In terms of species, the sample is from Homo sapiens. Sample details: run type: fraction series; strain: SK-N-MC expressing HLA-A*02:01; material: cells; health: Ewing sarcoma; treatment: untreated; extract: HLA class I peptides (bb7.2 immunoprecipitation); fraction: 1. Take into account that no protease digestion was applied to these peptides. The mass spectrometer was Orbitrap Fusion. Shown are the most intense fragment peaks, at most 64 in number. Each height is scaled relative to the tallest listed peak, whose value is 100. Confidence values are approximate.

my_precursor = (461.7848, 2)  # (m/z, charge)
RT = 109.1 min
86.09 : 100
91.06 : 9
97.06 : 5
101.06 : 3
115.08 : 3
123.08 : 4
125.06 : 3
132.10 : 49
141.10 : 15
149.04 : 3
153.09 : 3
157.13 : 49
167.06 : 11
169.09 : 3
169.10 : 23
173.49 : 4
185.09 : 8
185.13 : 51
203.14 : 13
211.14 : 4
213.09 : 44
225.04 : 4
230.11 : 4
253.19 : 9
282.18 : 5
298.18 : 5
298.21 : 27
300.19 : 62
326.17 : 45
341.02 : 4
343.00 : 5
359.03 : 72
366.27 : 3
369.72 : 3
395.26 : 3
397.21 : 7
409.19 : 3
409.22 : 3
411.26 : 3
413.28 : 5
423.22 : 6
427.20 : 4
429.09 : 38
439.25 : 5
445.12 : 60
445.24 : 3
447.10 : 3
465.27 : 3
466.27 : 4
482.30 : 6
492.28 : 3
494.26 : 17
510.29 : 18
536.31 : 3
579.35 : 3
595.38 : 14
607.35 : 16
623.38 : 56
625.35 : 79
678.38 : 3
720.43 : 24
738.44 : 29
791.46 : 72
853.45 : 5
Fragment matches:
imm L/I 86.09
y1 132.10
int. PA-28 141.10
a2 157.13
int. PA 169.10
int. PD-28 185.09
b2 185.13
y2 203.14
int. LP 211.14
int. PD 213.09
y3-18 282.18
b3 298.21
y3 300.19
int. LPD 326.17
b4 395.26
int. DLPA 397.21
y4 413.28
int. PDLP 423.22
int. LLPD 439.25
a5 482.30
b5-18 492.28
int. PDLPA 494.26
b5 510.29
a6 595.38
y6-18 607.35
b6 623.38
y6 625.35
b7 720.43
y7 738.44
b8 791.46
Candidate peptides: {"ALLPDLPAL": "99%"}
Mods: none
Chemical formula: C44H75N9O12
Calculated monoisotopic mass: 921.5535 Da
Error: +1.7 ppm
Intensity explained: 74%
Bonds covered: 7 of 8
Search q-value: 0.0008
Protein: Nitric oxide-associated protein 1 (NOA1, Q8NC60)
Neutral mass: 921.555 Da
Residues whose order the peaks leave open: A1-L2